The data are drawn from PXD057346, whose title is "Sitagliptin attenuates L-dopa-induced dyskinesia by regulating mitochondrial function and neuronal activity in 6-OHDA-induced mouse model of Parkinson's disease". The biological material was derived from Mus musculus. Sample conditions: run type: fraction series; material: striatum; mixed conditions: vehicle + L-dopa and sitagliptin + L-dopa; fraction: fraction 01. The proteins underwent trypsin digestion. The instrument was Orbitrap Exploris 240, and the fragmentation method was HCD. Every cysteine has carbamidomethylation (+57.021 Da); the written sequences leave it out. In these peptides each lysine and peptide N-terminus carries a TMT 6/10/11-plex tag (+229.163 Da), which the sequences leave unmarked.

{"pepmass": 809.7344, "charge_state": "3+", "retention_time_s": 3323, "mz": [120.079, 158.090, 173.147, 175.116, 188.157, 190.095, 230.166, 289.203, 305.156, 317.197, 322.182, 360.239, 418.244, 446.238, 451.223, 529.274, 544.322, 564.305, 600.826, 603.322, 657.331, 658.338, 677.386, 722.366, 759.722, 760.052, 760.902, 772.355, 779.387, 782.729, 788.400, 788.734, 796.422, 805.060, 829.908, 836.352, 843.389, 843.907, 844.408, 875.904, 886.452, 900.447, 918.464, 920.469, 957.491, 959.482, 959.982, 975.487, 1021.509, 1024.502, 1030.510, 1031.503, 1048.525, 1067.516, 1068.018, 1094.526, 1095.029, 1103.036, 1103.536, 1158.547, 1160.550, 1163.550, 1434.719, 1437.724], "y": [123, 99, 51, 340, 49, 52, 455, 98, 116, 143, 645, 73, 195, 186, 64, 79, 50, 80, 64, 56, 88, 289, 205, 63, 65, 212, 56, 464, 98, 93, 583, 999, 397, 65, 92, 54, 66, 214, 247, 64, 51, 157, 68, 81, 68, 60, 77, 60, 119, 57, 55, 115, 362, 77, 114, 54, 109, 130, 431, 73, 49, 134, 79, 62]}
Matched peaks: 175.116 = y1 +R, 322.182 = y2 +F, 451.223 = y3 +E, 564.305 = y4 +L, 677.386 = y5 +L, 920.469 = y7 +NE, 1048.525 = y8 +Q, 1163.550 = y9 +D, 760.902 = y10++ +K, 796.422 = y11++ +A, 317.197 = b1 +S, 446.238 = b2 +E, 836.352 = b5 +M[Oxidation]QD, 875.904 = b11++, 158.090 = y1-NH3, 305.156 = y2-NH3, 1030.510 = y8-H2O, 1031.503 = y8-NH3, 529.274 = b3-CH4SO, 657.331 = b4-CH4SO, 772.355 = b5-CH4SO, 843.389 = b6-CH4SO, 289.203 = a1, 418.244 = a2, 788.400 = prec-CH4SO+++, 544.322 = internal-DAK, 120.079 = imm F, 230.166 = tag ion, 788.734 = prec-CH4SO+++ isotope
Best match: SEM[Oxidation]QDAKDQNELLEFR
Match probability: 99%
Formula: C97[13C]8H169N25[15N]2O36S
Theoretical neutral mass: 2426.2153 Da
Precursor mass error: -14.0 ppm
Cleavages seen: 12 of 15
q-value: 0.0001
From protein: Janus kinase and microtubule-interacting protein 1 (Jakmip1, Q8BVL9)
Protein positions: 582-597
Species: Mus musculus
Residues whose order the peaks leave open: M3-D5, N10-E11